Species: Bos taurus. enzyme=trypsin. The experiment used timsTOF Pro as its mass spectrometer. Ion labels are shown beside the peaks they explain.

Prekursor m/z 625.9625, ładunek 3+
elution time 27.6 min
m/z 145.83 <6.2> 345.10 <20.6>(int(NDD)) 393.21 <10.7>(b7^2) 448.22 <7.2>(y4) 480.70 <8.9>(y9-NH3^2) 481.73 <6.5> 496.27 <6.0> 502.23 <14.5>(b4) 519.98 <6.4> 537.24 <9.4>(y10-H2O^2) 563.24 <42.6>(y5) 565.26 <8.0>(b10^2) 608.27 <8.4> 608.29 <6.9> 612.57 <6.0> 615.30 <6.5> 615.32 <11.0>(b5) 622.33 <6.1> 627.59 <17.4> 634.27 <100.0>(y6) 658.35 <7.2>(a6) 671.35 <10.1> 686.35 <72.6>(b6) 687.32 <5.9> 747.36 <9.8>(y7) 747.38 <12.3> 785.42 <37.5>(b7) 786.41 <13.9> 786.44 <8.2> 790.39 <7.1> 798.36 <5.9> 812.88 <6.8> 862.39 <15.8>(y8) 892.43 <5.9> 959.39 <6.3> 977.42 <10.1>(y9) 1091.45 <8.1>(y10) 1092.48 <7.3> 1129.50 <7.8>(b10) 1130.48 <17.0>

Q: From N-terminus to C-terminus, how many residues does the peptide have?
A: 17 residues in total.

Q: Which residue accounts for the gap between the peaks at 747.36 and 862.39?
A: Difference 115.03, in line with aspartate (D) (residue mass 115.03).

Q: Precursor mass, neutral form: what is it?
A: 1874.866 Da, the result of (m/z minus 1.00728) times 3.

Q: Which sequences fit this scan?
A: RSEELAVNDDLADSDAR
Est. probability: 99%